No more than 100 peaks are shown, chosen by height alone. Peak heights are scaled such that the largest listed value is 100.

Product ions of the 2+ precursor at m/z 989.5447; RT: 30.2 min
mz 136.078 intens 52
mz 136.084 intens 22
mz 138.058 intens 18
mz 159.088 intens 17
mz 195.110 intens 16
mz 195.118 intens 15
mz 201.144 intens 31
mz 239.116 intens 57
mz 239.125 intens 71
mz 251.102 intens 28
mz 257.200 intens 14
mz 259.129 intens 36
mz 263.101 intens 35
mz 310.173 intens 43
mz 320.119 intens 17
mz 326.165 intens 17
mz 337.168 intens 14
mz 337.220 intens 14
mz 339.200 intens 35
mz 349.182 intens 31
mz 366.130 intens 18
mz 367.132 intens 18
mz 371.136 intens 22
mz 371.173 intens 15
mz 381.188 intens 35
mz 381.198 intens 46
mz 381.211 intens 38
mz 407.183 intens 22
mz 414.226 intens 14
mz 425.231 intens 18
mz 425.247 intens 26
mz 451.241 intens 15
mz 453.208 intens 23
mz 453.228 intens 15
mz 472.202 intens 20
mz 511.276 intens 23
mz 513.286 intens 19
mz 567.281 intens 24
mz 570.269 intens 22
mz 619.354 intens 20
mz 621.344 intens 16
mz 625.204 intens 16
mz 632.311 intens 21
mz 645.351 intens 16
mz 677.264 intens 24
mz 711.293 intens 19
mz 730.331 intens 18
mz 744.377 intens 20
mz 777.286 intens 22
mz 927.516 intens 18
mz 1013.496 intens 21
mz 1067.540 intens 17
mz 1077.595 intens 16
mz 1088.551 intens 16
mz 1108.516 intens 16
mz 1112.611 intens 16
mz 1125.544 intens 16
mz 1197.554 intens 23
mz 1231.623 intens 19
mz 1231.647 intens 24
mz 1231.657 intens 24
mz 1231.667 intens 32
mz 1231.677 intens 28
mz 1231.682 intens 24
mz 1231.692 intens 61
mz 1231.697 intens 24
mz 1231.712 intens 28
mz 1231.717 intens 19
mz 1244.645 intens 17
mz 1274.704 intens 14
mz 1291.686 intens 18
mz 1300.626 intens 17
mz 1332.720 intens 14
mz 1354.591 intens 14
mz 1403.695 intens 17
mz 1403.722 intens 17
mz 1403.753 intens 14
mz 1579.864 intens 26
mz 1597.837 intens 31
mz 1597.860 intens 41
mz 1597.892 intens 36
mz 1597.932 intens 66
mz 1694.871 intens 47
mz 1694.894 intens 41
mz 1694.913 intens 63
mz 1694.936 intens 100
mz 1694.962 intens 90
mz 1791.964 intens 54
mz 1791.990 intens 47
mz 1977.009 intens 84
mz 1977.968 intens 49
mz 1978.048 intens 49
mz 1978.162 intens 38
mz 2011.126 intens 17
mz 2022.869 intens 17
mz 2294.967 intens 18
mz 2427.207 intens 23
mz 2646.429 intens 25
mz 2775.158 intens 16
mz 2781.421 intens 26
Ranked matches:
  WPPPPATPGAGGLAVRTFVS	strong
Bond coverage: 8 of 19; From protein: N-acetylglucosamine-1-phosphodiester alpha-N-acetylglucosaminidase (NAGPA, Q9UK23); Residues: 64-83; Taxon: Homo sapiens; Order not shown by the fragments: P8-G9, A10-R16, T17-S20
Fragment annotation: y(4) at 453.228; y(11) at 1077.595; y(13) at 1231.677; y(14) at 1332.720; y(15) at 1403.753; y(17) at 1597.860; y(18) at 1694.913; y(19) at 1791.964; b(3) at 381.188; y(17)-H2O at 1579.864; precursor at 1978.048; Imm-W at 159.088

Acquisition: Biological source: Homo sapiens. Conditions of this sample: run type: fraction series; strain: IHW09090; material: HLA-homozygous B lymphoblastoid cells; medium: RPMI with 15% fetal bovine serum and sodium pyruvate; extract: HLA-DQ-bound peptides (SPVL3 antibody affinity eluate); fraction: RP-HPLC fraction 23. The samples were not digested with a protease. The peptides were measured on TripleTOF 5600.